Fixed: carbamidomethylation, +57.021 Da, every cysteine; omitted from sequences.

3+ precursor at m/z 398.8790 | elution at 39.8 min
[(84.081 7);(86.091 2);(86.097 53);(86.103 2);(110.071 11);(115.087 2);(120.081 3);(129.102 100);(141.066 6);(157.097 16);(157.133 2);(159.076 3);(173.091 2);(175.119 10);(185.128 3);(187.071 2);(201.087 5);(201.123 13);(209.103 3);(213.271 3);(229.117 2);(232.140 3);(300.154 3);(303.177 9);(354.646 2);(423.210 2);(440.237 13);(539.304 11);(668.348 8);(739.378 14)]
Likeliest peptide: GVADIAEVHAGR, probability 99%
Modified residues: none | Monoisotopic mass: 1193.6153 Da | Intensity explained: 91% | Bonds covered: 8 of 11 | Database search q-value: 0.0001 | Neutral mass: 1193.615 Da
Marked peaks:
  175.119 y1
  232.140 y2
  303.177 y3
  440.237 y4
  539.304 y5
  668.348 y6
  739.378 y7
  157.097 b2
  423.210 y4-NH3
  129.102 a2
  157.133 IA-CO internal
  159.076 AD-CO internal
  173.091 AE-CO internal
  185.128 IA internal
  187.071 AD internal
  201.087 AE internal
  201.123 DI-CO internal
  209.103 HA internal
  229.117 DI internal
  300.154 ADI internal
  86.097 immonium L/I
  110.071 immonium H

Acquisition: Source species: Microbacterium sp. LEw-1055. Conditions of this sample: strain: Viu22. Proteins were subjected to digestion with trypsin. MS instrument: Q Exactive HF.